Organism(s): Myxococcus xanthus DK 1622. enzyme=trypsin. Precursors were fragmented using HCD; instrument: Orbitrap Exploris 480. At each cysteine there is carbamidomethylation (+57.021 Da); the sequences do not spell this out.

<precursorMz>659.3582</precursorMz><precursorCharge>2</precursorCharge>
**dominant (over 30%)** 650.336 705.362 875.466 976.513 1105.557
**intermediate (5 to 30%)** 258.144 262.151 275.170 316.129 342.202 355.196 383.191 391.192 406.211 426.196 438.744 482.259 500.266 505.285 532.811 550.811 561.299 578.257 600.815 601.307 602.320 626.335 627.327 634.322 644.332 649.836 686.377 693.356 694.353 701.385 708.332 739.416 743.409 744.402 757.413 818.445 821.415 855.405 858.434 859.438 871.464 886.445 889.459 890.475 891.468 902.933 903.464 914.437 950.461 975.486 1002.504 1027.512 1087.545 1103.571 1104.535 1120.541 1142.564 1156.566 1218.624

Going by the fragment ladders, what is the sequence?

Precursor m/z 659.3582, charge 2+, neutral mass 1316.702 Da.

y series, reading in from the C-terminus, initial value water plus a proton (19.018):
y2 275.170: +256.152 = tentatively K + Q, order unknown
y3 406.211: +131.041 = M
y4 505.285: +99.074 = V
y5 634.322: +129.037 = E
y6 705.362: +71.040 = A
y7 818.445: +113.083 = L/I
y8 875.466: +57.021 = G
y9 976.513: +101.047 = T
y10 1105.557: +129.044 = E
y11 1218.624: +113.067 = L/I
Last y ion to whole peptide (MH+): 99.09 = V

b ions, from the N-terminus, starting at a proton (1.007):
b? 342.202: +341.195 = a gap of unknown composition
b? 500.266: +158.064 = tentatively A + S, or G + T, order unknown

Partial sequence: VLETGLAEVM(256.152 Da). Each L may be isoleucine.

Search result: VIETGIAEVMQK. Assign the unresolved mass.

256.152: QK, 256.154 by calculation
The whole peptide comes to 1316.701 Da, against 1316.702 measured.

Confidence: very strong, 99%
Fragment matches: 258.144 y2-NH3, 275.170 y2, 342.202 b3, 406.211 y3, 482.259 b5-H2O, 500.266 b5, 505.285 y4, 600.815 y11-H2O++, 601.307 y11-NH3++, 634.322 y5, 705.362 y6, 818.445 y7, 858.434 y8-NH3, 875.466 y8, 976.513 y9, 1087.545 y10-H2O, 1105.557 y10, 1218.624 y11